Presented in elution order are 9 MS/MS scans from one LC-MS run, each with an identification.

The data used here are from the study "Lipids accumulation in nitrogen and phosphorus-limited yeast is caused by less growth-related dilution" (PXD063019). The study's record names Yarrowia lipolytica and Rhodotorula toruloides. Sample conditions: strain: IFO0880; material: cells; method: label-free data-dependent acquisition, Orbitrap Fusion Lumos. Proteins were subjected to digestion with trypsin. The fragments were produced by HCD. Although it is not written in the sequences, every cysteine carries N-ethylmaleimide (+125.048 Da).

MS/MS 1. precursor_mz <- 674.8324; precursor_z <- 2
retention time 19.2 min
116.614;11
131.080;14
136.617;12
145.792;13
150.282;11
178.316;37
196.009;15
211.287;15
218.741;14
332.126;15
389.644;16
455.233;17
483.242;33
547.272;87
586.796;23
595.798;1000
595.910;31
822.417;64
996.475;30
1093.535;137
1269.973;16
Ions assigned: 131.080 [a2], 455.233 [y8++], 483.242 [y4], 547.272 [y10++], 586.796 [y11-H2O++], 595.798 [y11++], 822.417 [y7], 996.475 [y9], 1093.535 [y10]
Best candidate: SAPPSSPEIHGNR, probability 0.99
Mods: none; Formula: C56H89N19O20; Matched intensity: 87%; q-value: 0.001; Residues the ladder does not order: S1-A2, P7-I9, H10-R13

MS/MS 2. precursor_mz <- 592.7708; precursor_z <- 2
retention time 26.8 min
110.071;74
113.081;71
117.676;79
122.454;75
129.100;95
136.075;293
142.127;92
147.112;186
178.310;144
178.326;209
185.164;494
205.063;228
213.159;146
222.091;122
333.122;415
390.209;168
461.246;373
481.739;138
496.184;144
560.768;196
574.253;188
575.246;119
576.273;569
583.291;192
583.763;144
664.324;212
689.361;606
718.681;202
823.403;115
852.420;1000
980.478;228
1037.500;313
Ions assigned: 136.075 [immonium Y], 205.063 [b2], 333.122 [b3], 390.209 [y3], 461.246 [y4], 481.739 [y8-H2O++], 496.184 [b4], 560.768 [parent-CH4SO++], 576.273 [y5], 583.763 [parent-H2O++], 689.361 [y6], 852.420 [y7], 980.478 [y8], 1037.500 [y9]
Best candidate: M(ox)GQYLDATNR, probability 0.99
Mods: oxidation on M1; Formula: C48H77N15O18S; Matched intensity: 63%; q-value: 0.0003; Residues the ladder does not order: T8-R10

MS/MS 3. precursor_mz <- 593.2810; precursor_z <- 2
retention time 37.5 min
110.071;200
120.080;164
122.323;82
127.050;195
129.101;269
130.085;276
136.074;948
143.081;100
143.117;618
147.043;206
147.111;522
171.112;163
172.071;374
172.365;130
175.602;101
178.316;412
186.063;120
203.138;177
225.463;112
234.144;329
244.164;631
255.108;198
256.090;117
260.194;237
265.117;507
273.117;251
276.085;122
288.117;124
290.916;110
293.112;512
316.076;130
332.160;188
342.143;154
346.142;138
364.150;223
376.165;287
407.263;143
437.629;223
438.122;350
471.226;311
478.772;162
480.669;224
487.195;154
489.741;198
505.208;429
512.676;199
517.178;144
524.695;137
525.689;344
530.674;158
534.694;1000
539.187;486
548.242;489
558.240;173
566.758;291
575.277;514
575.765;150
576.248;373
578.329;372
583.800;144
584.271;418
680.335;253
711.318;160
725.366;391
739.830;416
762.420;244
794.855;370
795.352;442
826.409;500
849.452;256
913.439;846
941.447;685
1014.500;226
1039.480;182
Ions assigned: 120.080 [immonium F], 129.101 [y1-H2O], 130.085 [y1-NH3], 147.111 [y1], 172.071 [b2], 255.108 [b3-H2O], 256.090 [b3-NH3], 260.194 [y2], 273.117 [b3], 342.143 [b4-H2O], 407.263 [y3], 578.329 [y5], 584.271 [parent-H2O++], 725.366 [y6], 826.409 [y7], 913.439 [y8], 1014.500 [y9]
Best candidate: GNTSTM(ox)GNFIK, probability 0.99
Mods: oxidation on M6; Formula: C49H80N14O18S; Matched intensity: 25%; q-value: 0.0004; Taxon: Rhodotorula toruloides; Residues the ladder does not order: G1-N2, G7-N8

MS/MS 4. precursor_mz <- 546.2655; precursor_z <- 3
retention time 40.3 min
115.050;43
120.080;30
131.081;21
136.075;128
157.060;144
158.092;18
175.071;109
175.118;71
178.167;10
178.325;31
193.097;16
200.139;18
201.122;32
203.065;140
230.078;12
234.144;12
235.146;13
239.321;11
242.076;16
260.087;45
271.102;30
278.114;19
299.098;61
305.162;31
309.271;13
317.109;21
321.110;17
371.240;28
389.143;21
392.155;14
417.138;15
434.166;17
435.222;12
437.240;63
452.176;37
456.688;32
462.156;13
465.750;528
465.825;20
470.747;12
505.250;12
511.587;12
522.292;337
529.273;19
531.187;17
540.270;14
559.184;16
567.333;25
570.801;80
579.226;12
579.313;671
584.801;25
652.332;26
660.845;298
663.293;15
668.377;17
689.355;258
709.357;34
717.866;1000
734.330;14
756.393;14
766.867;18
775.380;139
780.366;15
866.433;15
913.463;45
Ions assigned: 115.050 [internal GG], 136.075 [immonium Y], 158.092 [y1-NH3], 175.071 [a2], 175.118 [y1], 203.065 [b2], 230.078 [internal DGG], 242.076 [b3-H2O], 260.087 [b3], 278.114 [internal YN], 299.098 [b4-H2O], 317.109 [b4], 371.240 [y3], 392.155 [internal GGYN], 437.240 [y8++], 462.156 [b5-H2O], 465.750 [y9++], 522.292 [y10++], 567.333 [y5-NH3], 570.801 [y11-NH3++], 579.313 [y11++], 652.332 [y12-NH3++], 660.845 [y12++], 668.377 [y6-NH3], 689.355 [y13++], 709.357 [y14-NH3++], 717.866 [y14++], 766.867 [y15-NH3++], 775.380 [y15++], 913.463 [y9-NH3]
Best candidate: SDGGYNLGGMTGRPVR, probability 0.99
Mods: none; Formula: C67H109N23O23S; Matched intensity: 84%; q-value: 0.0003; Residues the ladder does not order: G9-R13, P14-V15

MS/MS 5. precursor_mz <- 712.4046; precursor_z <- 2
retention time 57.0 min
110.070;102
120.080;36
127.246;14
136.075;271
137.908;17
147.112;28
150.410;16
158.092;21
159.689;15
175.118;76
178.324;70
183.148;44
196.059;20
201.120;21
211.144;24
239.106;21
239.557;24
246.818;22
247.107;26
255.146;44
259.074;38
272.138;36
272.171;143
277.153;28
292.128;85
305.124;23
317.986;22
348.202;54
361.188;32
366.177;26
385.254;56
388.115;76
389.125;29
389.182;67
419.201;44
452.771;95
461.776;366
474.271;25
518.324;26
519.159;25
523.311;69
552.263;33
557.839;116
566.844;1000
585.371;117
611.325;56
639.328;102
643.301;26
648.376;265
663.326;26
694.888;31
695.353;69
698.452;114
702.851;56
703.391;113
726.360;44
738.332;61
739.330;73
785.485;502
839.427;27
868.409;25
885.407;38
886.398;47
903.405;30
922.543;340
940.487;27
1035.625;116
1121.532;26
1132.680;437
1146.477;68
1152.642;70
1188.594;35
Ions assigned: 110.070 [immonium H], 136.075 [immonium Y], 158.092 [y1-NH3], 175.118 [y1], 183.148 [internal PL-CO], 211.144 [internal PL], 255.146 [y2-NH3], 272.171 [y2], 292.128 [b3], 348.202 [internal PLH], 361.188 [a4], 385.254 [y3], 389.182 [b4], 452.771 [y8-H2O++], 461.776 [y8++], 557.839 [y10-H2O++], 566.844 [y10++], 585.371 [y5], 611.325 [a6], 639.328 [b6], 648.376 [y11++], 698.452 [y6], 726.360 [b7], 785.485 [y7], 922.543 [y8], 940.487 [b9], 1035.625 [y9], 1132.680 [y10], 1152.642 [b11]
Best candidate: GAYPLHSITVIPR, probability 0.99
Mods: none; Formula: C66H106N18O17; Matched intensity: 75%; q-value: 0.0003; Residues the ladder does not order: G1-A2

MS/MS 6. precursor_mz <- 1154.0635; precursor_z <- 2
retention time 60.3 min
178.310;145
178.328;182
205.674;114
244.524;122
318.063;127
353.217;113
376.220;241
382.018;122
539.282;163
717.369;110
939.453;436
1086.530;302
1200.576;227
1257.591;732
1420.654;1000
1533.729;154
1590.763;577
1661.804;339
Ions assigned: 376.220 [y4], 539.282 [y5], 717.369 [b8], 939.453 [y9], 1086.530 [y10], 1200.576 [y11], 1257.591 [y12], 1420.654 [y13], 1533.729 [y14], 1590.763 [y15], 1661.804 [y16]
Best candidate: VISTSSAAGLYGNFGQTNYSAAK, probability 0.90
Mods: none; Formula: C101H155N27O35; Matched intensity: 82%; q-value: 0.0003; Taxon: Yarrowia lipolytica; Residues the ladder does not order: V1-A7, G15-N18, S20-K23

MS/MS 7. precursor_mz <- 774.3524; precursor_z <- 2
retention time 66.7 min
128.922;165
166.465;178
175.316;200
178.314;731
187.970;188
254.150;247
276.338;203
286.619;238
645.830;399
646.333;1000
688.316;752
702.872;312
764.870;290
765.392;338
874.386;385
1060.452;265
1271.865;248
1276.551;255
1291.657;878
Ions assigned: 254.150 [b3-H2O], 688.316 [y6], 874.386 [y7], 1276.551 [y10]
Best candidate: ISATDWWPEGEEK, probability 0.90
Mods: none; Formula: C70H98N16O24; Matched intensity: 23%; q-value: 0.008; Residues the ladder does not order: I1-A3, T4-W6, P8-K13

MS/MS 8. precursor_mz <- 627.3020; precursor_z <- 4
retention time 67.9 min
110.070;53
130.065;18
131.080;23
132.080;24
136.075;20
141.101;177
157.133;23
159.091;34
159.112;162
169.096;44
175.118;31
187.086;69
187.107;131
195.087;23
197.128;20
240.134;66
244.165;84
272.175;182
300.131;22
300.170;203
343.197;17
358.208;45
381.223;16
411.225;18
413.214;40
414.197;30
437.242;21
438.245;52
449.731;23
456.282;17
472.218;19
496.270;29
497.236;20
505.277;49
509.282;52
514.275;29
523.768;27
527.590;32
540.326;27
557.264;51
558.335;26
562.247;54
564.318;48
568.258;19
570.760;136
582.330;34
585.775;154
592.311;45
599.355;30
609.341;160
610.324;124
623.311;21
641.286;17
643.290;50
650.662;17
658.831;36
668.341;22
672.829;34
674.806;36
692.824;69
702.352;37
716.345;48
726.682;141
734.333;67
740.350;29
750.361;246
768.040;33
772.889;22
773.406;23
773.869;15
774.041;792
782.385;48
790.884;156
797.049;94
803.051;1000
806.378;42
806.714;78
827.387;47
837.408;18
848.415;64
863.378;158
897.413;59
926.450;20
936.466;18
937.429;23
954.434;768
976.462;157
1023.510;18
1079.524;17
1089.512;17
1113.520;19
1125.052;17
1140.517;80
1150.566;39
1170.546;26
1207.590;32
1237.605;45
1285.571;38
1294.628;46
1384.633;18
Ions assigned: 110.070 [immonium H], 159.112 [a2], 169.096 [b2-H2O], 175.118 [y1], 187.107 [b2], 195.087 [internal GH], 197.128 [internal VP], 240.134 [b3-H2O], 358.208 [y3-NH3], 411.225 [internal PVVD], 414.197 [b7++], 527.590 [y13+++], 557.264 [y8++], 585.775 [y9++], 643.290 [y10++], 650.662 [y16+++], 692.824 [y11++], 726.682 [y17+++], 734.333 [y5], 750.361 [y18+++], 774.041 [y19+++], 790.884 [y13++], 803.051 [y20+++], 827.387 [b7], 863.378 [y6], 926.450 [b8], 976.462 [y7], 1023.510 [b9], 1089.512 [y17++], 1113.520 [y8], 1170.546 [y9], 1285.571 [y10], 1384.633 [y11]
Best candidate: VSAACNRVPVVDGHLECMSIR, probability 0.99
Mods: only the fixed ones; Formula: C105H172N32O33S3; Matched intensity: 50%; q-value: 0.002; Residues the ladder does not order: N6-R7, C17-I20

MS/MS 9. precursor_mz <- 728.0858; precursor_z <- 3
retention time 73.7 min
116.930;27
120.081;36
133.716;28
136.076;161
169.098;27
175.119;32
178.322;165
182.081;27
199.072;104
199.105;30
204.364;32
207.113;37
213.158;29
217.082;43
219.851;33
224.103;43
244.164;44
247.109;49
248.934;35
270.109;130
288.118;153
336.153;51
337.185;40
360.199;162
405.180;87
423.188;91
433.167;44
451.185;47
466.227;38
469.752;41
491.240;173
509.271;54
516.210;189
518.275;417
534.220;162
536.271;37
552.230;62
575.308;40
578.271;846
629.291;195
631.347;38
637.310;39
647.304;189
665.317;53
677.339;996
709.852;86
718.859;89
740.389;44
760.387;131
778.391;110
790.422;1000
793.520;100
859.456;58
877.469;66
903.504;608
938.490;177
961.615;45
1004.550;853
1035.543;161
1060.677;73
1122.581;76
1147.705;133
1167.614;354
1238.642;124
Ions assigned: 244.164 [y2], 469.752 [y9++], 509.271 [y10-H2O++], 518.275 [y10++], 740.389 [y7], 793.520 [b7], 938.490 [y9], 961.615 [b9], 1035.543 [y10], 1060.677 [b10], 1122.581 [y11], 1147.705 [b11]
Best candidate: KLDPLLLPAVSPPTPSNPTPK, probability 0.90
Mods: none; Formula: C101H168N24O29; Matched intensity: 14%; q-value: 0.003; Taxon: Rhodotorula toruloides; Residues the ladder does not order: K1-L7, P8-A9, P13-T14, P15-T19, P20-K21